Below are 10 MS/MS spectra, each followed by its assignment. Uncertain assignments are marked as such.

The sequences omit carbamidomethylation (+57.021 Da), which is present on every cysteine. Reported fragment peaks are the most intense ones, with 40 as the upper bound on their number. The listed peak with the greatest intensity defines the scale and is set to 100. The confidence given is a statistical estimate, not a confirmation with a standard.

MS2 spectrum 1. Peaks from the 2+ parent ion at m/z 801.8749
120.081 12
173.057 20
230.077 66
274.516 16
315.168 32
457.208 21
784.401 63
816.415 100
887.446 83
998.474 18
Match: (carb)-EGLNMQAPDATVEGK
Posterior probability: 40%
Peak identities:
mz,ion
173.057,b1
230.077,b2
315.168,a3
457.208,b4
816.415,y8
887.446,y9
998.474,y10-NH3

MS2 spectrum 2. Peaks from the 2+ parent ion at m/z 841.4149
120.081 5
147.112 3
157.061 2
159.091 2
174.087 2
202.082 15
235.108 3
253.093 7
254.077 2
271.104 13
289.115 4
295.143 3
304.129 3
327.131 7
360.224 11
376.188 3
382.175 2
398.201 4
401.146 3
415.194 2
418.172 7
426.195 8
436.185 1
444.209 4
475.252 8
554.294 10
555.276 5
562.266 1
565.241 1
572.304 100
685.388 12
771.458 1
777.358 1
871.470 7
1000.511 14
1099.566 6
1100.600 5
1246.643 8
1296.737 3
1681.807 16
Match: NSSFFVEWIPN(deam)NVK
Posterior probability: 95%
Modifications: deamidation on N11 | Calculated monoisotopic mass: 1680.8148 Da | Precursor error: +0.3 ppm | Explained intensity: 78% | Order taken from the database: N1-S2, F5-V6, N12-V13
Peak identities:
mz,ion
120.081,immonium F
147.112,y1
159.091,immonium W
174.087,a2
202.082,b2
235.108,int SF
271.104,b3-H2O
289.115,b3
295.143,int FF
327.131,int PN(deam)N
360.224,y3
376.188,int FVE
382.175,int SFF
418.172,b4-H2O
426.195,int PN(deam)NV
436.185,b4
475.252,y4
555.276,y5-NH3
562.266,int FVEW
565.241,b5-H2O
572.304,y5
685.388,y6
871.470,y7
1000.511,y8
1246.643,y10

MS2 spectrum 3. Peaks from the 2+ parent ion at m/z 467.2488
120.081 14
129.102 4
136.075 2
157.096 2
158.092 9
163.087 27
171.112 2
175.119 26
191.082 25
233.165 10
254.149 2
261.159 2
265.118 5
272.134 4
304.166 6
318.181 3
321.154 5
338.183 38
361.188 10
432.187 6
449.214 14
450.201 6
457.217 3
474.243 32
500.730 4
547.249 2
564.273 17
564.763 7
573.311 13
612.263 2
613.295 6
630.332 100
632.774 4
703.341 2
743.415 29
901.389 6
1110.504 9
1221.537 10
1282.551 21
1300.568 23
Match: (carb)-FIGVGQNR
Posterior probability: 90%
Modifications: carbamylation on the N-terminus | Calculated monoisotopic mass: 932.4828 Da | Precursor error: +0.2 ppm | Explained intensity: 60% | Order taken from the database: G5-N7
Peak identities:
mz,ion
120.081,immonium F
129.102,int GV-CO
157.096,int GV
158.092,y1-NH3
163.087,a1
171.112,int IG
175.119,y1
191.082,b1
272.134,y2-NH3
304.166,b2
361.188,b3
457.217,y4-NH3
474.243,y4
573.311,y5
630.332,y6
743.415,y7

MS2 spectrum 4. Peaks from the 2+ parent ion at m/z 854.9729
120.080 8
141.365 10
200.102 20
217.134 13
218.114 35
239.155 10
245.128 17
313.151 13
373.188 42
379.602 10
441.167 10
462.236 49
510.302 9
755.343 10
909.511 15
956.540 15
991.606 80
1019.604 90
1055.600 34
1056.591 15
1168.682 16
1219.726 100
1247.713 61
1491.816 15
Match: LDPSQLVRPQIPFQA
Posterior probability: 90%
Modifications: none | Calculated monoisotopic mass: 1707.9308 Da | Precursor error: +0.3 ppm | Explained intensity: 46% | Order taken from the database: L1-Q5, P9-I11, P12-F13, Q14-A15
Peak identities:
mz,ion
120.080,immonium F
200.102,y2-H2O
218.114,y2
313.151,int PSQ
373.188,int PFQ
462.236,y4
909.511,b8
956.540,y8
1055.600,y9
1168.682,y10
1247.713,b11
1491.816,b13

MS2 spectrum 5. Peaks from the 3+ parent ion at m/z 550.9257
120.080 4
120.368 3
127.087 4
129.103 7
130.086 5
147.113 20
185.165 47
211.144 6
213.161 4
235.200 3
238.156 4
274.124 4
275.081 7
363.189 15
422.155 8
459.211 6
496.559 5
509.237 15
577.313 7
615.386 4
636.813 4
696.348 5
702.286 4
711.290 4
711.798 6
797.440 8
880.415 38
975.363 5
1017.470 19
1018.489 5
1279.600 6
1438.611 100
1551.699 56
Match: VLCNFHGMDLTTDK
Posterior probability: 99%
Modifications: only the fixed ones | Calculated monoisotopic mass: 1649.7542 Da | Precursor error: +0.7 ppm | Explained intensity: 80% | Order taken from the database: C3-F5, G7-T11, T12-D13
Peak identities:
mz,ion
120.080,immonium F
129.103,y1-H2O
130.086,y1-NH3
147.113,y1
185.165,a2
213.161,b2
274.124,int LC
275.081,int CN
363.189,y3
509.237,y9++
711.290,y12-NH3++
711.798,y12-NH3++ 13C
880.415,y8
1017.470,y9
1438.611,y12
1551.699,y13

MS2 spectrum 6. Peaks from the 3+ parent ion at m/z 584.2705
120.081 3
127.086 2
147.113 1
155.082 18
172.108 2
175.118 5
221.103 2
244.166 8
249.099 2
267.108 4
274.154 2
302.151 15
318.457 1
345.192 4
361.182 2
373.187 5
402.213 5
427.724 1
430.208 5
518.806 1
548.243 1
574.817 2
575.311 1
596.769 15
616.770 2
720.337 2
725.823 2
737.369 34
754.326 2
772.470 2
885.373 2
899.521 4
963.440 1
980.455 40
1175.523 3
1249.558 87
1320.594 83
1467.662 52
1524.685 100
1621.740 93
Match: GAPGFAGPDGADGYRGER via the M+1 peak
Posterior probability: 99%
Modifications: none | Calculated monoisotopic mass: 1748.7867 Da | Explained intensity: 93% | Order taken from the database: G1-A2, G10-D12, G13-R15, G16-E17
Peak identities:
mz,ion
120.081,immonium F
127.086,int PG-CO
155.082,int PG
175.118,y1
302.151,int PGF
361.182,y3
373.187,int APGF
402.213,a5
430.208,b5
548.243,y10++
596.769,y11++
616.770,y12-NH3++
720.337,y6-NH3
725.823,y14-NH3++
737.369,y6
754.326,y15-NH3++
980.455,y9
1249.558,y12
1320.594,y13
1467.662,y14
1524.685,y15
1621.740,y16

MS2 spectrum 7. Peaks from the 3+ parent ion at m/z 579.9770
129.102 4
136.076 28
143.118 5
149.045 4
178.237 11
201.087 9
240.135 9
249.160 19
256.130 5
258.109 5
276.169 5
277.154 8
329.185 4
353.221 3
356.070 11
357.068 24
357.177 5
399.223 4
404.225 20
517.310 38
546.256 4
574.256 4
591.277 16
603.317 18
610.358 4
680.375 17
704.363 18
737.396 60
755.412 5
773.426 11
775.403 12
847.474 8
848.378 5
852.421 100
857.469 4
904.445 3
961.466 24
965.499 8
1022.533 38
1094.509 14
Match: LYSPAALGIDGYLQTR
Posterior probability: 99%
Modifications: none | Calculated monoisotopic mass: 1736.9097 Da | Precursor error: -0.3 ppm | Explained intensity: 67% | Order taken from the database: L1-Y2, S3-A6, T15-R16
Peak identities:
mz,ion
136.076,immonium Y
240.135,int PAA
249.160,a2
256.130,int SPA
276.169,y2
277.154,b2
353.221,int PAAL
399.223,int LGID
404.225,y3
517.310,y4
603.317,b6
680.375,y5
737.396,y6
755.412,b8-H2O
773.426,b8
852.421,y7
965.499,y8
1022.533,y9

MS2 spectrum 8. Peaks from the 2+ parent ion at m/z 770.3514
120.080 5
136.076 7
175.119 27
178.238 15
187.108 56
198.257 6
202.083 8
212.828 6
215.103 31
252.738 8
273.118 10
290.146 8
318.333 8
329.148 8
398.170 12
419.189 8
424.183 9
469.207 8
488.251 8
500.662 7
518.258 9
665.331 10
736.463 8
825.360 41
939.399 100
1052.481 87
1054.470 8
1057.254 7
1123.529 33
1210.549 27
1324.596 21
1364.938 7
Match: DVNSALNCFVEDR via the M+1 peak
Posterior probability: 99%
Modifications: only the fixed ones | Calculated monoisotopic mass: 1537.6831 Da | Explained intensity: 83% | Order taken from the database: D1-V2
Peak identities:
mz,ion
120.080,immonium F
175.119,y1
187.108,a2
202.083,int NS
215.103,b2
273.118,y2-NH3
290.146,y2
329.148,b3
398.170,b4-H2O
419.189,y3
469.207,b5-H2O
518.258,y4
665.331,y5
825.360,y6
939.399,y7
1052.481,y8
1123.529,y9
1210.549,y10
1324.596,y11

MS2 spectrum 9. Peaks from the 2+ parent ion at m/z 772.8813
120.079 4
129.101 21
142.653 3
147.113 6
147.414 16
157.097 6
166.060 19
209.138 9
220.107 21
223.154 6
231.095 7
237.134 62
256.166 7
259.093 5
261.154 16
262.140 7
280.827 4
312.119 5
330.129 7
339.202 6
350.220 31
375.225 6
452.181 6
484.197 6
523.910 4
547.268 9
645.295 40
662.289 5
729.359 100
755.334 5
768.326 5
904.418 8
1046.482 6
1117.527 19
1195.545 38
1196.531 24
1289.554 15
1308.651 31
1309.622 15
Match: VHIYEIQN(deam)GDIDK
Posterior probability: 95%
Modifications: deamidation on N8 | Calculated monoisotopic mass: 1543.7518 Da | Precursor error: -2.5 ppm | Explained intensity: 37% | Order taken from the database: V1-H2, Y4-Q7, G9-D10
Peak identities:
mz,ion
129.101,y1-H2O
147.113,y1
209.138,a2
237.134,b2
262.140,y2
350.220,b3
375.225,y3
547.268,y5
662.289,y6
1195.545,y10
1308.651,y11

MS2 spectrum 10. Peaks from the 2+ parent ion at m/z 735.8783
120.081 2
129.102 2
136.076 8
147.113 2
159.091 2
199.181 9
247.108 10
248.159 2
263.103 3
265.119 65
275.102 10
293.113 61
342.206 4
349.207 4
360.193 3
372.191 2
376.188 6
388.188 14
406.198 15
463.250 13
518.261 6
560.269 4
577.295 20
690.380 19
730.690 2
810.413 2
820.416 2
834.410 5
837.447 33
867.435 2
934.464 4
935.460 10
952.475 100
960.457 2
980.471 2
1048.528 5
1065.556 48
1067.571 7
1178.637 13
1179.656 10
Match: EYLIDFLNNTTK
Posterior probability: 99%
Modifications: none | Calculated monoisotopic mass: 1469.7402 Da | Precursor error: +1.2 ppm | Explained intensity: 87% | Order taken from the database: E1-Y2
Peak identities:
mz,ion
120.081,immonium F
129.102,y1-H2O
136.076,immonium Y
147.113,y1
248.159,y2
263.103,int DF
265.119,a2
275.102,b2-H2O
293.113,b2
349.207,y3
376.188,int IDF
388.188,b3-H2O
406.198,b3
463.250,y4
560.269,y5-NH3
577.295,y5
690.380,y6
820.416,y7-NH3
837.447,y7
934.464,y8-H2O
935.460,y8-NH3
952.475,y8
1048.528,y9-NH3
1065.556,y9
1178.637,y10

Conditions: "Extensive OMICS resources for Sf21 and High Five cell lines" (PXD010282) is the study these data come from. Species in the dataset: Spodoptera frugiperda and Trichoplusia ni. Digestion enzyme: trypsin. These are deconvoluted peaks, so an ion of higher charge, the precursor included, can appear at its 1+ m/z.